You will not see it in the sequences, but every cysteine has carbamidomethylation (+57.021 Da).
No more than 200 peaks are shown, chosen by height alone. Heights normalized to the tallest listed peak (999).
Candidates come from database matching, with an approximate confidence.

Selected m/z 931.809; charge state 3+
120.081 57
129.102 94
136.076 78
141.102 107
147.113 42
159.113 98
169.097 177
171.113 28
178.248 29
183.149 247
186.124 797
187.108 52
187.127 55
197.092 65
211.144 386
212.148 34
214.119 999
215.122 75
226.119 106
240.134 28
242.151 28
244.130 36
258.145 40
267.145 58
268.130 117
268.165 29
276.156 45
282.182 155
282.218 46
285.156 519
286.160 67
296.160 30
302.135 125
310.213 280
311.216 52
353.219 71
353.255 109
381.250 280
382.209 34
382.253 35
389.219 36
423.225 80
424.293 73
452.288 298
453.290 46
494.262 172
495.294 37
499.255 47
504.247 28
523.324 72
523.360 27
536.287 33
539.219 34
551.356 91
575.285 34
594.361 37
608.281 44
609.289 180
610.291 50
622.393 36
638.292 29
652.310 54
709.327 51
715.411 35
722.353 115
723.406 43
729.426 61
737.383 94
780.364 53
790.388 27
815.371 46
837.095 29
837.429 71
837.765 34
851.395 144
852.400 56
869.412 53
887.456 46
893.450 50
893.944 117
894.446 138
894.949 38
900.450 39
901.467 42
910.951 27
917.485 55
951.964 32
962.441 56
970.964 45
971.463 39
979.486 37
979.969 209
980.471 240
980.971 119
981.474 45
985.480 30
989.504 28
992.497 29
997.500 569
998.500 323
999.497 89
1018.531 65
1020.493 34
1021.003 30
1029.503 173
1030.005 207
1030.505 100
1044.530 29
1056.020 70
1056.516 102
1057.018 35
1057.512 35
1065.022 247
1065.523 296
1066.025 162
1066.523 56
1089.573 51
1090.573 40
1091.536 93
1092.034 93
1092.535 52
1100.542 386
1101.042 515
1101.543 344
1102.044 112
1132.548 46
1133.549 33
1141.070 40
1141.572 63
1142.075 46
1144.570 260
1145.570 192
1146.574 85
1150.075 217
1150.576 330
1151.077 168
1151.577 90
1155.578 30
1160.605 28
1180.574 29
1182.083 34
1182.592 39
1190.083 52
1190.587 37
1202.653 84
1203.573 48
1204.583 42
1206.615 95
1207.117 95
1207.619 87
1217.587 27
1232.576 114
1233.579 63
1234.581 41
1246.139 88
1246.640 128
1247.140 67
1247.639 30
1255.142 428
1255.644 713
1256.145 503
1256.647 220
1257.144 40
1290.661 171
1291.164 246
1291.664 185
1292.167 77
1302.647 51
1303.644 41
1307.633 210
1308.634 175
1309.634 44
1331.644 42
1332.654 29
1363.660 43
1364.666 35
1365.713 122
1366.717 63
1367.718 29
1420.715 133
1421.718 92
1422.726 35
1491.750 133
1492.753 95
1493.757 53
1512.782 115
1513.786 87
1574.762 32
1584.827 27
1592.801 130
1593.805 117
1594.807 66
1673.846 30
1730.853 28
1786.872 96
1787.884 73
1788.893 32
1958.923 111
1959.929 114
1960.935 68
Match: NVAPLVAAVGDGHTALYFPYKDAFEK - secure, 99%
PTMs: none
Elemental formula: C131H193N31O37
Monoisotopic mass: 2792.4174 Da
Bonds covered: 22 of 25
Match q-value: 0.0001
Precursor neutral mass: 2792.405 Da
Peaks accounted for: imm. F 120.081 | y(1)-18 129.102 | imm. Y 136.076 | int AP-28 141.102 | y(1) 147.113 | int AP 169.097 | int VA 171.113 | int PL-28 183.149 | a(2) 186.124 | a(2) iso1 187.127 | b(2)-17 197.092 | int PL 211.144 | int PL iso1 212.148 | b(2) 214.119 | b(2) iso1 215.122 | int VAA 242.151 | int KD 244.130 | y(2)-18 258.145 | b(3)-18 267.145 | b(3)-17 268.130 | int VAP 268.165 | y(2) 276.156 | int APL 282.182 | b(3) 285.156 | b(3) iso1 286.160 | int PLV 310.213 | int PLV iso1 311.216 | int VAPL 381.250 | b(4) 382.209 | int VAPL iso1 382.253 | int PYK 389.219 | y(3) 423.225 | int PLVAA 452.288 | int PLVAA iso1 453.290 | y(4) 494.262 | b(5) 495.294 | y(8)^2 499.255 | int PYKD 504.247 | int FPYK 536.287 | int PLVAAV 551.356 | int PYKDA 575.285 | b(6) 594.361 | y(5) 609.289 | y(5) iso1 610.291 | int PYKDAF 722.353 | y(6) 737.383 | y(23)^3 837.095 | y(23)^3 iso1 837.429 | y(23)^3 iso2 837.765 | y(15)^2 893.944 | y(15)^2 iso1 894.446 | y(15)^2 iso2 894.949 | y(7) 900.450 | y(17)-18^2 970.964 | y(17)-18^2 iso1 971.463 | y(8)-18 979.486 | y(17)^2 979.969 | y(17)^2 iso1 980.471 | y(17)^2 iso2 980.971 | y(17)^2 iso3 981.474 | y(8) 997.500 | y(8) iso1 998.500 | y(8) iso2 999.497 | y(18)-18^2 1020.493 | y(18)-18^2 iso1 1021.003 | y(18)^2 1029.503 | y(18)^2 iso1 1030.005 | y(18)^2 iso2 1030.505 | y(19)-18^2 1056.020 | y(19)-17^2 1056.516 | y(19)-17^2 iso1 1057.018 | y(19)-17^2 iso2 1057.512 | y(19)^2 1065.022 | y(19)^2 iso1 1065.523 | y(19)^2 iso2 1066.025 | y(19)^2 iso3 1066.523 | y(20)-18^2 1091.536 | y(20)-18^2 iso1 1092.034 | y(20)-18^2 iso2 1092.535 | y(20)^2 1100.542 | y(20)^2 iso1 1101.042 | y(20)^2 iso2 1101.543 | y(20)^2 iso3 1102.044 | y(21)-18^2 1141.070 | y(21)-18^2 iso1 1141.572 | y(21)-18^2 iso2 1142.075 | y(9) 1144.570 | y(9) iso1 1145.570 | y(9) iso2 1146.574 | y(21)^2 1150.075 | y(21)^2 iso1 1150.576 | y(21)^2 iso2 1151.077 | y(21)^2 iso3 1151.577 | y(22)^2 1206.615 | y(22)^2 iso1 1207.117 | y(22)^2 iso2 1207.619 | y(23)-18^2 1246.139 | y(23)-18^2 iso1 1246.640 | y(23)-18^2 iso2 1247.140 | y(23)-18^2 iso3 1247.639 | y(23)^2 1255.142 | y(23)^2 iso1 1255.644 | y(23)^2 iso2 1256.145 | y(23)^2 iso3 1256.647 | y(24)^2 1290.661 | y(24)^2 iso1 1291.164 | y(24)^2 iso2 1291.664 | y(24)^2 iso3 1292.167 | y(10) 1307.633 | y(10) iso1 1308.634 | y(10) iso2 1309.634 | y(11) 1420.715 | y(11) iso1 1421.718 | y(11) iso2 1422.726 | y(12) 1491.750 | y(12) iso1 1492.753 | y(12) iso2 1493.757 | y(13) 1592.801 | y(13) iso1 1593.805 | y(13) iso2 1594.807 | y(15) 1786.872 | y(15) iso1 1787.884 | y(15) iso2 1788.893 | y(17) 1958.923 | y(17) iso1 1959.929 | y(17) iso2 1960.935

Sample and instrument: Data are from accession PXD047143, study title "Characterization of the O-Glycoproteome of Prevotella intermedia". Organism: Prevotella intermedia ATCC 25611 = DSM 20706. Sample conditions: strain: ATCC 25611. Protease used: trypsin. Mass spectrometer: Orbitrap Fusion Lumos.